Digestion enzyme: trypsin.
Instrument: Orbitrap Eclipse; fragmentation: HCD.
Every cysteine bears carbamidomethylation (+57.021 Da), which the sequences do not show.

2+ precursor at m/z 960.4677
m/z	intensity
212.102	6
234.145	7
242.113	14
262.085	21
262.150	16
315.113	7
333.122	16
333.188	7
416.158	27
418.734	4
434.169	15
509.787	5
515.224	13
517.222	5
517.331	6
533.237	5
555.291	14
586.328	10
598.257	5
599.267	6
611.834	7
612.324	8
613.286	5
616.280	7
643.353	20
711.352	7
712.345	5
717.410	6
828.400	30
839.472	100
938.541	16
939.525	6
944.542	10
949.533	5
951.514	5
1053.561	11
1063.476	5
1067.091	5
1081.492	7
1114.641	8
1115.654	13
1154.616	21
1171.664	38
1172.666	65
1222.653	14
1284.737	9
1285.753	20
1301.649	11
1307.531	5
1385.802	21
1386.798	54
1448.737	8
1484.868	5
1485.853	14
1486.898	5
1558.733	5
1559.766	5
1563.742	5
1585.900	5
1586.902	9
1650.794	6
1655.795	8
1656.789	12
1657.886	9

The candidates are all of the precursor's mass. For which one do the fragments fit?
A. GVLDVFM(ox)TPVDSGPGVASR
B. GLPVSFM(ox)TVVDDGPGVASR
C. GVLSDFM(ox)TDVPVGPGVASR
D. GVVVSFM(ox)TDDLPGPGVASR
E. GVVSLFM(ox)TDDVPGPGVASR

Select C (GVLSDFM(ox)TDVPVGPGVASR). For the b and y ions, the match counts are 5 for A, 4 for B, 13 for C, 4 for D and 6 for E.

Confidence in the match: very likely, 90%
Explained peaks: y2 +SR (262.15); y3 +A (333.19); y6 +PGV (586.33); y7 +G (643.35); y9 +PV (839.47); y10 +V (938.54); y11 +D (1053.56); y12 +T (1154.62); y13 +M(ox) (1301.65); y14 +F (1448.74); y15 +D (1563.74); y16 +S (1650.79); b10 (1081.49); b10-H2O (1063.48); internal GPG (212.10)